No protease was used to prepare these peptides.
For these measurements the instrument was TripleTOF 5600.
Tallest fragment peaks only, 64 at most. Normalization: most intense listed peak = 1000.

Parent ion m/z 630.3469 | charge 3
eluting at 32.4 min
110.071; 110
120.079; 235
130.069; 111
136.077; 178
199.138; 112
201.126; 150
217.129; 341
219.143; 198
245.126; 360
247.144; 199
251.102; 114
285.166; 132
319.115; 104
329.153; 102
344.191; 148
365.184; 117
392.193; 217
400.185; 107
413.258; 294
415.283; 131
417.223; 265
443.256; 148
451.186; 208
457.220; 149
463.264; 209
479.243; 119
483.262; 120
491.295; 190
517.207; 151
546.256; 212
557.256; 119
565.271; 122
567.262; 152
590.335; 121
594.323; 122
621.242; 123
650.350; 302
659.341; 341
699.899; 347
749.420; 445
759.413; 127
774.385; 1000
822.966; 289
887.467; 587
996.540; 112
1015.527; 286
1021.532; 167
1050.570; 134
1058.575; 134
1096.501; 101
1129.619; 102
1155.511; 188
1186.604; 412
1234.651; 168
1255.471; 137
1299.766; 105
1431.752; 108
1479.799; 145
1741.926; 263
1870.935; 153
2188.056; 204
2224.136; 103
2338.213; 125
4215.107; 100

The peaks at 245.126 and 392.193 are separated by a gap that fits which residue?
Gap 147.067: phenylalanine (F), residue mass 147.068.

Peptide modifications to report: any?
None.

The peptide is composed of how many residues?
A total of 16 residues.

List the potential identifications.
- FPFVVLGNKIDLENRQ | 0.99

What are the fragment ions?
120.079 F immonium | 217.129 a2 | 245.126 b2 | 247.144 int. FV | 285.166 y2-H2O | 344.191 int. PFV | 392.193 b3 | 400.185 y3-NH3 | 417.223 y3 | 443.256 int. PFVV | 546.256 y4 | 590.335 b5 | 650.350 y11^2 | 659.341 y5 | 699.899 y12^2 | 749.420 y13^2 | 774.385 y6 | 822.966 y14^2 | 887.467 y7 | 1015.527 y8 | 1129.619 y9 | 1186.604 y10 | 1479.799 y13-H2O | 1741.926 y15

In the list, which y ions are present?
y3, y4, y5, y6, y7, y8, y9, y10, y11, y12, y13, y14 and y15.

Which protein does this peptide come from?
Ras-related protein Rab-7a (RAB7A, P51149), residues 118 to 133.

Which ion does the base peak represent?
The peak at m/z 774.385 belongs to y6, i.e. the last 6 residues (DLENRQ), charge 1+.

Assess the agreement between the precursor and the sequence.
Calc. m/z 630.3475, error -1.0 ppm.